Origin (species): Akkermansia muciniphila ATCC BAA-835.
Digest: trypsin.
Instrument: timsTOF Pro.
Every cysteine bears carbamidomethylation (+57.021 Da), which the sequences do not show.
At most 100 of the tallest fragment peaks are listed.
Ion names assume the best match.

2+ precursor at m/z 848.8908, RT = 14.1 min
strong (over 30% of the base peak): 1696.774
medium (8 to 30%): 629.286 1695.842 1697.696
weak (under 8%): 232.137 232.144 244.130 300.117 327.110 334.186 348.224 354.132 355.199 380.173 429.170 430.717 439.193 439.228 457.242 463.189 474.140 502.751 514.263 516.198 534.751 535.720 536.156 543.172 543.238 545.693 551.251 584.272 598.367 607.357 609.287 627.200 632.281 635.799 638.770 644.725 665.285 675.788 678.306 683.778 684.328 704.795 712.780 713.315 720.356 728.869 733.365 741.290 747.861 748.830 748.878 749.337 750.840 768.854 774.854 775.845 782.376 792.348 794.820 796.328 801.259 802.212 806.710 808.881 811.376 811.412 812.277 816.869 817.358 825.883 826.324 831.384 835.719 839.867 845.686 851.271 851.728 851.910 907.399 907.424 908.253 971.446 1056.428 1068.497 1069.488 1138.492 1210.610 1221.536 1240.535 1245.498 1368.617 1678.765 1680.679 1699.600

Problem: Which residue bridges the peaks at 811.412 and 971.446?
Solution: A residue mass of 160.031, that of cysteine (C) with carbamidomethylation, matches the observed gap of 160.034.

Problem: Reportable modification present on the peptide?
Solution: Yes, report oxidation on M11.

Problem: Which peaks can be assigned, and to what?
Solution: [(232.137, "y2 +GR"), (607.357, "y5 +YVL"), (811.412, "y7 +GM[Oxidation]"), (971.446, "y8 +C"), (1068.497, "y9 +P"), (534.751, "y9^2"), (1240.535, "y11 +GD"), (1368.617, "y12 +Q"), (713.315, "y13^2 +G"), (748.830, "y14^2 +A"), (792.348, "y15^2 +S"), (457.242, "b5"), (514.263, "b6 +G"), (629.286, "b7 +D"), (502.751, "y9-CH4SO^2"), (675.788, "y12-H2O^2"), (704.795, "y13-NH3^2"), (439.228, "b5-H2O"), (1696.774, "precursor"), (749.337, "y14^2 isotope")]

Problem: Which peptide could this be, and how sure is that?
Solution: LSAGQGDPCGM[Oxidation]YVLGR
Match confidence: confident

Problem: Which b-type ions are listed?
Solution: b5, b6 and b7.

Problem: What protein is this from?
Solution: Sel1 domain protein repeat-containing protein (Amuc_2163, B2UPU2), residues 537 to 552.

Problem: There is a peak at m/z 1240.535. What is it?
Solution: The ion y11 gives the peak at m/z 1240.535; it corresponds to the last 11 residues (GDPCGMYVLGR), charge 1+.